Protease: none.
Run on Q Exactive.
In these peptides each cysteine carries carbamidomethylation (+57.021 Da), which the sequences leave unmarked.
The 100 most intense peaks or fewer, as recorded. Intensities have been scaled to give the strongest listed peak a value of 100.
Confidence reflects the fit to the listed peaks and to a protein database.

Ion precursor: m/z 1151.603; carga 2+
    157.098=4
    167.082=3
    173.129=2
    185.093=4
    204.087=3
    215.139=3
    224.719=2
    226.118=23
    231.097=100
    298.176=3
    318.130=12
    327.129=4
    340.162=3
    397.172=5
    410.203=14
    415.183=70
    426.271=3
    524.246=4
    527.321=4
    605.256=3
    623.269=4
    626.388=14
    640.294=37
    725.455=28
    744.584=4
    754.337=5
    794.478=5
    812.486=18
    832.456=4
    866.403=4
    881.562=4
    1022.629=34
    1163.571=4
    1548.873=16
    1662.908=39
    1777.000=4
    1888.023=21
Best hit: KPTVTVVSPLPNDSINPQPSPD
Chance of being right: 0.99
Other possibilities: none
Modifications: none | Bonds covered: 11 of 21 | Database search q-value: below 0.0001 | From protein: Protein EVI2B (Evi2b, Q8VD58) | Location: 354-375 | Taxon: Mus musculus
Peak labels: int(SP-CO) at 157.098, int(SP-H2O) at 167.082, int(SP) at 185.093, int(PQ) at 226.118, y2 at 231.097, int(PTV) at 298.176, y3 at 318.130, int(PND) at 327.129, int(NPQ) at 340.162, y4-H2O at 397.172, int(PQPS) at 410.203, y4 at 415.183, b4 at 426.271, b5 at 527.321, y6-NH3 at 623.269, b6 at 626.388, y6 at 640.294, b7 at 725.455, y7 at 754.337, b8-H2O at 794.478, b8 at 812.486, b10 at 1022.629, b15 at 1548.873, b16 at 1662.908, b18 at 1888.023